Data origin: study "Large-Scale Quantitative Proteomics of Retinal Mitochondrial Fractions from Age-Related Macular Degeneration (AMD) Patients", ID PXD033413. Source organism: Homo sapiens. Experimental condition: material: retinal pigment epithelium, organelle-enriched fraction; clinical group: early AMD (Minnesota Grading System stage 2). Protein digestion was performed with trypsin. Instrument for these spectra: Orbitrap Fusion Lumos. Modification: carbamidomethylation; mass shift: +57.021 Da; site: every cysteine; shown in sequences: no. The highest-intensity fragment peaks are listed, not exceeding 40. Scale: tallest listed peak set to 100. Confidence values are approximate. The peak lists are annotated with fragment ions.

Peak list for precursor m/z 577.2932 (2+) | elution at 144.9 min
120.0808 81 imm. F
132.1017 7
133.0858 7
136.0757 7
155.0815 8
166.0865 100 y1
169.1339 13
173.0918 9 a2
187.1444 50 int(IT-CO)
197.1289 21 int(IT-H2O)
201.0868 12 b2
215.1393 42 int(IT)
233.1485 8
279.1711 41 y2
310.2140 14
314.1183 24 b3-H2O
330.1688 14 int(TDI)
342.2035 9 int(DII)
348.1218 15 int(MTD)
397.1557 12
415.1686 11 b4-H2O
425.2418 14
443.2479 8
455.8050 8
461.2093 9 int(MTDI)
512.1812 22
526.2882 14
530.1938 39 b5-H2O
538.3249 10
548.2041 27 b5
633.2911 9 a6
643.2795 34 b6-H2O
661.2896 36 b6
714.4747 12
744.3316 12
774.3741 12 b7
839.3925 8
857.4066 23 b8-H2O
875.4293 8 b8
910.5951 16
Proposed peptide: EAMTDIITLF
P(correct): 99%
Modified residues: none
Formula: C52H84N10O17S
Calculated mass: 1152.5737 Da
Precursor mass error: -1.6 ppm
Matched intensity: 76%
Bonds covered: 6 of 9
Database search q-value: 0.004
Protein: Carnitine O-palmitoyltransferase 1, liver isoform (CPT1A, P50416)
Protein's organism: Homo sapiens
Stretches of unproven order: E1-A2, M3-D5